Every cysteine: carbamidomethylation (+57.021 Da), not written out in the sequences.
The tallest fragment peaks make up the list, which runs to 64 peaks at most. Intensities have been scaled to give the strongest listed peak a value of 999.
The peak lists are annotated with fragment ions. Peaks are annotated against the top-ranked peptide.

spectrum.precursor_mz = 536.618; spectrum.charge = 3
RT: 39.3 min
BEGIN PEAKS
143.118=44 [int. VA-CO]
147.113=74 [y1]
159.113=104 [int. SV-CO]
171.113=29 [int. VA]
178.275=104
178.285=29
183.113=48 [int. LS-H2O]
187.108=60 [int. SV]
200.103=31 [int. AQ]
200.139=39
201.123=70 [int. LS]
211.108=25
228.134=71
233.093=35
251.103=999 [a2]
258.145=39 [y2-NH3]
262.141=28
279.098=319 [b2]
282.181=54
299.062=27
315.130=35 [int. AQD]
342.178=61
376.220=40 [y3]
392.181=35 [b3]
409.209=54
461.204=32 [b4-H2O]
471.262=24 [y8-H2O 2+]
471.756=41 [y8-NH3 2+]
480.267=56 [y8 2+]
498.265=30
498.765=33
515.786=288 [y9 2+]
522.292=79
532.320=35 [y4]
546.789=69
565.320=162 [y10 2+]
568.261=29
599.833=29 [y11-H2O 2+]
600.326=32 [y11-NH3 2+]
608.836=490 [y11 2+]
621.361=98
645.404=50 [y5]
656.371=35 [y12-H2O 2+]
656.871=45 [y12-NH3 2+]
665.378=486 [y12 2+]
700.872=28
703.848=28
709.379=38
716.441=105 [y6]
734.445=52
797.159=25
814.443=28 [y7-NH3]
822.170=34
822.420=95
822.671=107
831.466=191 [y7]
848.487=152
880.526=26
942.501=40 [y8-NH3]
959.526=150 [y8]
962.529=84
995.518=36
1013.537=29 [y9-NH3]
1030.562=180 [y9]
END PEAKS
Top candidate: DYLSVAQDALRTQK (0.99)
Mods: none
Molecular formula: C69H114N20O24
Intensity explained: 74%
Cleavages seen: 11 of 13
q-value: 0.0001
Precursor neutral mass: 1606.832 Da
Residues the ladder does not order: D1-Y2, T12-Q13

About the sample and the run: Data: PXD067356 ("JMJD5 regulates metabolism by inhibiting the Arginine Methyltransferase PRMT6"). Organisms in this study: Homo sapiens and Mus musculus. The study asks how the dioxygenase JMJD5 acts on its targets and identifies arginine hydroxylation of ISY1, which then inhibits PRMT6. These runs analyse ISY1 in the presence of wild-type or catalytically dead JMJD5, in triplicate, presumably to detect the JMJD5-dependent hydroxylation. PAC digest on HILIC beads (KingFisher) with trypsin; nanoLC on 25 cm Aurora C18 column, 70 min gradient; Orbitrap Fusion Lumos, DIA mode (45 windows). The sample: genotype: JMJD5 wild type. Proteolytic enzyme: trypsin. These are HCD spectra acquired on Orbitrap Fusion Lumos.